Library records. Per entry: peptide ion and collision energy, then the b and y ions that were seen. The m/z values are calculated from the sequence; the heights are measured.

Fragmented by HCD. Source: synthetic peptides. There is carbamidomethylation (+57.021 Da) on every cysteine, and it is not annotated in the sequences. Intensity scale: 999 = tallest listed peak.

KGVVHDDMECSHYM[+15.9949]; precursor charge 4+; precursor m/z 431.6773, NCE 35
166.053: 262 "y1",
186.124: 14 "b2",
261.163: 37 "b5++",
285.192: 16 "b3",
318.677: 50 "b6++",
329.117: 128 "y2",
357.123: 21 "y5++",
376.190: 999 "b7++",
384.261: 45 "b4",
441.711: 94 "b8++",
465.864: 15 "b12+++",
466.175: 73 "y3",
506.232: 85 "b9++",
521.319: 27 "b5",
553.208: 139 "y4",
586.247: 10 "b10++",
636.346: 16 "b6",
713.238: 69 "y5",
751.373: 94 "b7",
882.414: 29 "b8"

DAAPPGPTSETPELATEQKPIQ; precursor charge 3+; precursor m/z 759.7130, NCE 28
147.076: 999 "y1",
187.071: 531 "b2",
258.108: 489 "b3",
260.160: 110 "y2",
355.161: 126 "b4",
357.213: 384 "y3",
422.232: 74 "y7++",
485.308: 171 "y4",
613.367: 254 "y5",
627.340: 120 "y11++",
677.864: 40 "y12++",
742.409: 261 "y6",
843.457: 452 "y7",
914.494: 322 "y8",
961.989: 86 "y18++",
1009.489: 50 "b20++",
1010.515: 245 "y19++",
1024.458: 154 "b11",
1027.578: 91 "y9",
1250.554: 93 "b13"

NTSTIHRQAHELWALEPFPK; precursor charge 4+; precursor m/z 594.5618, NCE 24
147.113: 171 "y1",
216.098: 386 "b2",
244.166: 406 "y2",
244.647: 129 "y4++",
365.710: 93 "y6++",
463.573: 133 "b12+++",
488.287: 909 "y4",
494.269: 166 "y8++",
505.262: 59 "b9++",
525.599: 153 "b13+++",
549.278: 234 "b14+++",
573.792: 50 "b10++",
586.973: 39 "b15+++",
617.329: 325 "y5",
620.329: 49 "y15+++",
629.987: 88 "b16+++",
638.313: 374 "b11++",
691.706: 72 "y17+++",
694.855: 610 "b12++",
711.361: 52 "b18+++",
720.716: 999 "y18+++",
730.413: 530 "y6",
754.399: 309 "y19+++",
783.409: 67 "y13++",
787.895: 234 "b13++",
801.451: 443 "y7",
810.422: 41 "b7",
823.413: 585 "b14++",
879.955: 155 "b15++",
944.477: 130 "b16++",
987.530: 276 "y8"

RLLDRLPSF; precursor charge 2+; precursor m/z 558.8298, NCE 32
166.086: 201 "y1",
253.118: 122 "y2",
270.192: 52 "b2",
327.706: 622 "b5++",
350.171: 707 "y3",
383.277: 94 "b3",
384.248: 285 "b6++",
432.774: 63 "b7++",
463.255: 136 "y4",
476.290: 243 "b8++",
498.303: 999 "b4",
619.356: 881 "y5",
654.405: 68 "b5",
734.383: 113 "y6",
767.489: 13 "b6",
847.467: 267 "y7",
960.551: 374 "y8"

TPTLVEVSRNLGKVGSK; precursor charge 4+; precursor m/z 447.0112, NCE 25
147.113: 402 "y1",
195.621: 79 "y4++",
199.108: 602 "b2",
234.145: 46 "y2",
259.668: 19 "y5++",
288.179: 46 "y6++",
291.166: 195 "y3",
300.155: 75 "b3",
344.721: 17 "y7++",
349.209: 27 "y10+++",
382.231: 163 "y11+++",
390.235: 278 "y4",
413.239: 227 "b4",
425.246: 132 "y12+++",
458.268: 514 "y13+++",
479.793: 29 "y9++",
495.963: 318 "y14+++",
498.959: 44 "b14+++",
512.308: 93 "b5",
518.330: 35 "y5",
523.309: 335 "y10++",
529.646: 699 "y15+++",
546.977: 40 "b16+++",
549.301: 78 "b10++",
561.997: 959 "y16+++",
572.844: 467 "y11++",
634.354: 35 "b12++",
637.365: 860 "y12++",
641.350: 102 "b6",
686.899: 999 "y13++",
740.419: 34 "b7",
743.441: 254 "y14++",
793.965: 83 "y15++",
983.552: 47 "b9"

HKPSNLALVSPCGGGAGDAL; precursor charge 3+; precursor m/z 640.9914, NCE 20
132.102: 294 "y1",
203.139: 158 "y2",
266.161: 16 "b2",
318.166: 9 "y3",
339.190: 9 "b6++",
374.709: 66 "b7++",
431.251: 218 "b8++",
446.225: 13 "y5",
480.785: 437 "b9++",
503.246: 18 "y6",
524.301: 191 "b10++",
560.267: 10 "y7",
564.289: 8 "b5",
572.827: 6 "b11++",
617.289: 19 "y8",
652.843: 82 "b12++",
677.373: 9 "b6",
681.353: 32 "b13++",
709.864: 78 "b14++",
738.375: 139 "b15++",
748.410: 27 "b7",
773.893: 184 "b16++",
802.404: 73 "b17++",
859.918: 732 "b18++",
861.494: 29 "b8",
874.372: 146 "y10",
895.436: 999 "b19++",
960.562: 50 "b9",
961.404: 226 "y11",
1047.595: 36 "b10",
1060.473: 27 "y12",
1173.557: 11 "y13"

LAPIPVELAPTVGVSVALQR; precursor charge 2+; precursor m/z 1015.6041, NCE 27
175.119: 23 "y1",
185.128: 31 "b2",
282.181: 438 "b3",
303.178: 19 "y2",
395.265: 196 "b4",
416.262: 18 "y3",
487.299: 47 "y4",
492.318: 14 "b5",
563.833: 23 "y11++",
586.367: 14 "y5",
591.386: 50 "b6",
599.351: 5 "y12++",
673.399: 64 "y6",
720.429: 219 "b7",
772.468: 21 "y7",
818.475: 638 "y16++",
829.489: 167 "y8",
833.513: 90 "b8",
875.017: 10 "y17++",
904.550: 125 "b9",
923.543: 253 "y18++",
928.557: 33 "y9",
959.062: 35 "y19++",
1029.605: 25 "y10",
1126.658: 999 "y11",
1197.695: 336 "y12",
1201.719: 8 "b12",
1310.779: 152 "y13",
1439.822: 120 "y14",
1538.890: 26 "y15",
1635.943: 504 "y16",
1749.027: 12 "y17"

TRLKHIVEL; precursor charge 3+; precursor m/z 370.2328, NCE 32
132.102: 999 "y1",
258.156: 198 "b2",
318.701: 516 "b5++",
360.213: 547 "y3",
369.729: 86 "y6++",
371.240: 130 "b3",
375.243: 694 "b6++",
424.777: 223 "b7++",
426.271: 197 "y7++",
489.298: 78 "b8++",
499.335: 422 "b4",
636.394: 670 "b5",
738.451: 40 "y6",
749.478: 79 "b6"

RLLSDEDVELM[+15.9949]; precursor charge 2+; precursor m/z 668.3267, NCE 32
166.053: 999 "y1",
270.192: 13 "b2",
279.137: 525 "y2",
357.693: 5 "b6++",
383.277: 38 "b3",
408.180: 20 "y3",
415.206: 32 "b7++",
464.740: 15 "b8++",
470.309: 23 "b4",
507.248: 7 "y4",
529.262: 11 "b9++",
585.336: 134 "b5",
714.378: 61 "b6",
829.405: 658 "b7",
928.473: 280 "b8",
1057.516: 906 "b9",
1170.600: 261 "b10"

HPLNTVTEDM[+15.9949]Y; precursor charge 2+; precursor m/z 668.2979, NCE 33
182.081: 331 "y1",
235.119: 999 "b2",
329.117: 441 "y2",
331.685: 40 "b6++",
348.203: 108 "b3",
382.208: 179 "b7++",
444.144: 158 "y3",
462.246: 120 "b4",
563.294: 317 "b5",
662.362: 721 "b6",
674.234: 77 "y5",
763.410: 289 "b7",
892.452: 225 "b8",
1007.479: 726 "b9",
1154.515: 94 "b10"

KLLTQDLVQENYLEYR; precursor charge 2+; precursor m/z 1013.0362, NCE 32
175.119: 333 "y1",
242.186: 140 "b2",
338.182: 432 "y2",
355.270: 238 "b3",
467.225: 117 "y3",
580.309: 127 "y4",
699.404: 292 "b6",
743.372: 148 "y5",
812.488: 198 "b7",
857.415: 279 "y6",
911.556: 305 "b8",
986.458: 455 "y7",
1114.516: 999 "y8",
1213.585: 780 "y9",
1326.669: 640 "y10",
1441.696: 555 "y11",
1569.754: 438 "y12",
1670.802: 605 "y13",
1783.886: 198 "y14"